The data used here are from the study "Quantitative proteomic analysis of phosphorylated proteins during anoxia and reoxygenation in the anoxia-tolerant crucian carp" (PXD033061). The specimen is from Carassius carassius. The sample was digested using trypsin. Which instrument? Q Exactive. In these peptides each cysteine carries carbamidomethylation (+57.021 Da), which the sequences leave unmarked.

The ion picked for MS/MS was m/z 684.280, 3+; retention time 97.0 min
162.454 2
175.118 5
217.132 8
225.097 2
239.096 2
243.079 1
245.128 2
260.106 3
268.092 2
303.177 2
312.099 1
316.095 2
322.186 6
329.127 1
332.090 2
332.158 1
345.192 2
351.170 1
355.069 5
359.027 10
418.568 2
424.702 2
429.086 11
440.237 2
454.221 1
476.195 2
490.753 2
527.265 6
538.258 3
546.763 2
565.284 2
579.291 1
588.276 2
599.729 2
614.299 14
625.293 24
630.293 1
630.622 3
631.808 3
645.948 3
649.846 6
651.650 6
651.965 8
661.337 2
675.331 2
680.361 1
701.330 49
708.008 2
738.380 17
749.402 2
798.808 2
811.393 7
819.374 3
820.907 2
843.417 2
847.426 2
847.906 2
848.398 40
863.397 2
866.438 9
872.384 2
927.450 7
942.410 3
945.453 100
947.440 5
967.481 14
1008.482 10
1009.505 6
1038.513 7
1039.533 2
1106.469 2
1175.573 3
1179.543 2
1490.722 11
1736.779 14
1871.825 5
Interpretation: S(ph)M(ox)DMDISHATQISSEFR, tentative, 50% / S(ph)MDM(ox)DISHATQISSEFR, tentative, 45%
Source protein: Neurofilament light polypeptide-like (LOC113038727, A0A6P6IWQ7)
Fragment matches (best match):
175.12: y1
322.19: y2
332.09: b3-H3PO4
538.26: y4
579.29: y10-H2O++
625.29: y5
631.81: y11++
738.38: y6
811.39: y14++
866.44: y7
942.41: y16++
967.48: y8
1038.51: y9
1175.57: y10
1490.72: y13
1736.78: y15